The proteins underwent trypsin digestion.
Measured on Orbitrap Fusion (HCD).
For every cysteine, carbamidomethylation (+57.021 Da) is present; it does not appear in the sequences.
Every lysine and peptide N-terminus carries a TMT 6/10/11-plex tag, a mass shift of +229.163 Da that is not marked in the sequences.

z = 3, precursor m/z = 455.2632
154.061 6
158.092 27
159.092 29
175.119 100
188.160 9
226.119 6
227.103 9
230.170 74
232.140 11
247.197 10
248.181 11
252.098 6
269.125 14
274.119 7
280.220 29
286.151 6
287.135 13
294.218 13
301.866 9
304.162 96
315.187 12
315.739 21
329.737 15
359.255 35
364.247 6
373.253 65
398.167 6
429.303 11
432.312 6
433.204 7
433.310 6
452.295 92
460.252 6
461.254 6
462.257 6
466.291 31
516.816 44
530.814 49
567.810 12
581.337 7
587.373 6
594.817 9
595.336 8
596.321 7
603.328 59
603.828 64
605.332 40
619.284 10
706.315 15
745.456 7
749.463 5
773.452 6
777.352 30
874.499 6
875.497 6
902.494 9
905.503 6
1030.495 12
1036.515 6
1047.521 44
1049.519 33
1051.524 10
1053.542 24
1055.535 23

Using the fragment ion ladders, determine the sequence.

The precursor's neutral mass is 1362.768 Da, given m/z 455.2632 and charge 3+.

Here is the y series, read from the C-terminus and starting from water plus a proton (19.018):
y1 175.119: +156.101 = R
y2 304.162: +129.043 = E
y3 433.204: +129.042 = E
y4 619.284: +186.080 = W
y5 706.315: +87.031 = S
y6 777.352: +71.037 = A
Gap from the last y ion to MH+: 586.42 = K(+229.16) with the terminal +229.16

KASWEER is the matched peptide, and its calculated mass is 1362.766 Da.

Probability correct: 99%
Identified fragments:
175.12 y1
304.16 y2
433.20 y3
619.28 y4
706.32 y5
777.35 y6
294.22 b1^2+
329.74 b2^2+
373.25 b3^2+
466.29 b4^2+
530.81 b5^2+
595.34 b6^2+
158.09 y1-NH3
286.15 y2-H2O
287.14 y2-NH3
364.25 b3-H2O^2+
159.09 immonium W
230.17 whole tag